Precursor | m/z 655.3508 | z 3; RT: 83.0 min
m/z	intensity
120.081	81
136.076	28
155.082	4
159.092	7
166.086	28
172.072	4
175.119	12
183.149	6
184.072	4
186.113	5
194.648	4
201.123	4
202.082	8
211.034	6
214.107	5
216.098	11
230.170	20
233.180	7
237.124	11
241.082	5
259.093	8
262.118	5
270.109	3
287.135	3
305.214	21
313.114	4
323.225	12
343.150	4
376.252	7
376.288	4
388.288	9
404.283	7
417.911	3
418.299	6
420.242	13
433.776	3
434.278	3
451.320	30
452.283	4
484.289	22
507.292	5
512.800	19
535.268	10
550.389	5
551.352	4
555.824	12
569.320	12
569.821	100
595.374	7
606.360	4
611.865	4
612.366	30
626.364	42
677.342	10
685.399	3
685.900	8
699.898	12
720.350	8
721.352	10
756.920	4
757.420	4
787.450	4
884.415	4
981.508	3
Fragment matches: 166.086 (y1); 237.124 (y2); 420.242 (b1); 535.268 (b2); 484.289 (b3²⁺); 512.800 (b4²⁺); 569.821 (b5²⁺); 626.364 (b6²⁺); 699.898 (b7²⁺); 756.920 (b8²⁺); 172.072 (internal GN); 184.072 (internal NS-H2O); 202.082 (internal NS); 216.098 (internal SQ); 262.118 (internal FN); 287.135 (internal SQA); 120.081 (imm F); 305.214 (cleaved tag); 757.420 (b8²⁺+i)
ID: [TMTpro]-DDK[TMTpro]GNLFNSQAF (prob. 99%)
Molecular formula: C75[13C]14H136N18[15N]4O27; Monoisotopic mass: 1963.0296 Da; Precursor mass error: +0.5 ppm; From protein: Bile acid-CoA:amino acid N-acyltransferase (Baat, Q63276); Protein's organism: Rattus norvegicus; Measured neutral mass: 1963.031 Da

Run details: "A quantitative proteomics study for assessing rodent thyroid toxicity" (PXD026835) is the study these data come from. Organism: Rattus norvegicus. Sample conditions: strain: Wistar (RjHan:WI), male; material: liver; fraction: 2. The digest was prepared with trypsin. Fragmentation: HCD; instrument: Q Exactive HF.